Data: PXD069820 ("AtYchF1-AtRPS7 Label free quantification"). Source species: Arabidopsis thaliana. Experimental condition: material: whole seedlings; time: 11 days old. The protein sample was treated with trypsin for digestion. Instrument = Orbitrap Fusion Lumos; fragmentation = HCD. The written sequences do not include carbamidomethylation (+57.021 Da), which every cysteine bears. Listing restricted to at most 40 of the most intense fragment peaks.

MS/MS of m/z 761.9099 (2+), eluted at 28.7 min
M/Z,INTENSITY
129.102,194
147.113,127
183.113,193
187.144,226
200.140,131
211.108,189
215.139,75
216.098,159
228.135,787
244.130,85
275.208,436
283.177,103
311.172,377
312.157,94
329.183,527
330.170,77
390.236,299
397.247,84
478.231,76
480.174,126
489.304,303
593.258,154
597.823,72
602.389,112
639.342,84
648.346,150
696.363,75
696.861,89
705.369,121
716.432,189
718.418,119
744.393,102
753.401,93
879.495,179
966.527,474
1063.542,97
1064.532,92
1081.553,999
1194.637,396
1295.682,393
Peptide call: LNTLDSYNIVDKK
Certainty: firm, 99%
Not ruled out: nothing close
PTMs: none
Chemical formula: C67H111N17O23
Bond coverage: 12 of 12
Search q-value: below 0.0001
Annotation:
1081.553 → y9+
228.135 → b2+
329.183 → b3+
966.527 → y8+
275.208 → y2+
1194.637 → y10+
1295.682 → y11+
311.172 → b3-H2O+
489.304 → y4+
390.236 → y3+
187.144 → internal TL-CO
129.102 → y1-H2O+
211.108 → b2-NH3+
716.432 → y6+
879.495 → y7+
216.098 → internal NT
648.346 → y11++
200.140 → a2+
147.113 → y1+
480.174 → internal DSYN
705.369 → y12++
602.389 → y5+
1063.542 → y9-H2O+
312.157 → b3-NH3+
753.401 → precursor-NH3++
1064.532 → y9-NH3+
696.861 → y12-NH3++
244.130 → internal DK
639.342 → y11-H2O++
478.231 → internal SYNI
215.139 → internal TL
696.363 → y12-H2O++
597.823 → y10++